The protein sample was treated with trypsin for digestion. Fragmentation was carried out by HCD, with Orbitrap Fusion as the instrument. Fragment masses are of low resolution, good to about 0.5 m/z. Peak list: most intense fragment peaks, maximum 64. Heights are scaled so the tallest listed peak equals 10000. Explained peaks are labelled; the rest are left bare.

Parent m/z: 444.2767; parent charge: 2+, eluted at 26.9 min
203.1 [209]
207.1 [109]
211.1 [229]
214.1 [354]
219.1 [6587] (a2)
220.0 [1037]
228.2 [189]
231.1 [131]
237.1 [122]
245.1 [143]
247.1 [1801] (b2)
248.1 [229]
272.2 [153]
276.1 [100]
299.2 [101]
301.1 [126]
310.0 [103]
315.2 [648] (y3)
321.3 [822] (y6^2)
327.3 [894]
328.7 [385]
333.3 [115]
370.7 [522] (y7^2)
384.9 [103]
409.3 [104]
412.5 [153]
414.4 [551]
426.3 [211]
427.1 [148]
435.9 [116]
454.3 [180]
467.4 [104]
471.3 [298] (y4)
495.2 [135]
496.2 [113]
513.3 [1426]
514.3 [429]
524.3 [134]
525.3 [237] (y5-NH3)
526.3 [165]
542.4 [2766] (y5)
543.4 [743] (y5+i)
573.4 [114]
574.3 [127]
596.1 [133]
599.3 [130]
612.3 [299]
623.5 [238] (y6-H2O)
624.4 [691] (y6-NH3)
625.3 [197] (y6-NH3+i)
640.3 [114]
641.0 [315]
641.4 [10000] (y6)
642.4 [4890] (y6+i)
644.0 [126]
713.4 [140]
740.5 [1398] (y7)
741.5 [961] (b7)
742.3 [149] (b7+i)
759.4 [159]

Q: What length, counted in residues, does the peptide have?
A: Length: 8 residues.

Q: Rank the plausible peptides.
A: FVVARPAK
ID confidence: 0.99

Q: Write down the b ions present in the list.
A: b2 and b7.

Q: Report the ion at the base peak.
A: The peak at m/z 641.4 is assigned to y6, which represents the last 6 residues (VARPAK), charge 1+.